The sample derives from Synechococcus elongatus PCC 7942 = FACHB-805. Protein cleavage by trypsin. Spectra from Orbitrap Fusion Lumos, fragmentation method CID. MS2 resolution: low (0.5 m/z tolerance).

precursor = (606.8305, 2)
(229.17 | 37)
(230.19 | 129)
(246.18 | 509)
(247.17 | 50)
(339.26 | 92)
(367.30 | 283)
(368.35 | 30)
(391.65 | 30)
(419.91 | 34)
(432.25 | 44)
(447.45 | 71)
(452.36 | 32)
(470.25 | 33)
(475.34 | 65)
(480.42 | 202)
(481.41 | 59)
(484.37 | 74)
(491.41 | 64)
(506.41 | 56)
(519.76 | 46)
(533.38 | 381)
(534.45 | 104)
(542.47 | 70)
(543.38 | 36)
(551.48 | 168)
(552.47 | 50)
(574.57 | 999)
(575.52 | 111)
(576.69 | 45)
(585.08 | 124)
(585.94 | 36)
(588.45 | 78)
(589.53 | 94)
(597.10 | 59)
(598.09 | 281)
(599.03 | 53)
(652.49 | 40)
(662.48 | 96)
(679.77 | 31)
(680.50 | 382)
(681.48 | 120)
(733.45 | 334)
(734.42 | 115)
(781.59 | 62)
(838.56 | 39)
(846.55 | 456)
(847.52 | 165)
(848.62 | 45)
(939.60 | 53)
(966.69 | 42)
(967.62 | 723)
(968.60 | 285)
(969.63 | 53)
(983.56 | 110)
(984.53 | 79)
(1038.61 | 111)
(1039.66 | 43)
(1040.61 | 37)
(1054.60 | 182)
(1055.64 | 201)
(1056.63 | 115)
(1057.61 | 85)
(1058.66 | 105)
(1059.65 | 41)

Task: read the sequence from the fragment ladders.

Neutral mass 1211.646 Da (precursor m/z 606.8305, 2+).

Reading the y ions from the C-terminus, with water plus a proton (19.018) as the start:
y2 246.18: +227.16 = a gap that may be A + R, or L/I + N, or Q + V (this step gives no order)
y(n) 432.25: +186.07 = a gap that may be W, or A + D, or E + G, or S + V (this step gives no order)
y(n) 533.38: +101.13 = T
y(n) 733.45: +200.07 = a gap that may be A + E, or L/I + S, or T + V (this step gives no order)
y(n) 846.55: +113.10 = L/I
From: last y ion; to: whole peptide (MH+); difference: 366.10 = H with the terminal +229.16

In the b series, reading runs from the N-terminus and begins at a proton (1.007):
b1 367.30: +366.29 = H with the terminal +229.16
b2 480.42: +113.12 = L/I
b3 551.48: +71.06 = A
b4 680.50: +129.02 = E
b5 781.59: +101.09 = T
b6 838.56: +56.97 = G
b7 967.62: +129.06 = E
b8 1038.61: +70.99 = A
From the final b ion to the full peptide (MH+, water subtracted): 156.03 = R

The peptide assignment is [+229.1629]-HLAETGEAR, for which the calculated mass is 1211.646 Da. The steps do not tell L from I, so the letters chosen there are not shown by the ladders.

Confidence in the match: 99%
Peak annotations:
  967.62 b7
  246.18 y2
  846.55 y8
  680.50 b4
  533.38 y5
  733.45 y7
  968.60 b7 iso1
  367.30 b1
  598.09 parent-H2O++
  480.42 b2
  551.48 b3
  847.52 y8 iso1
  681.48 b4 iso1
  734.42 y7 iso1
  1038.61 b8
  534.45 y5 iso1
  662.48 y6 or b4-H2O
  339.26 a1
  781.59 b5
  481.41 b2 iso1
  939.60 a7
  552.47 b3 iso1
  432.25 y4
  1039.66 b8 iso1
  652.49 a4
  838.56 b6
  229.17 y2-NH3
  452.36 a2
  368.35 b1 iso1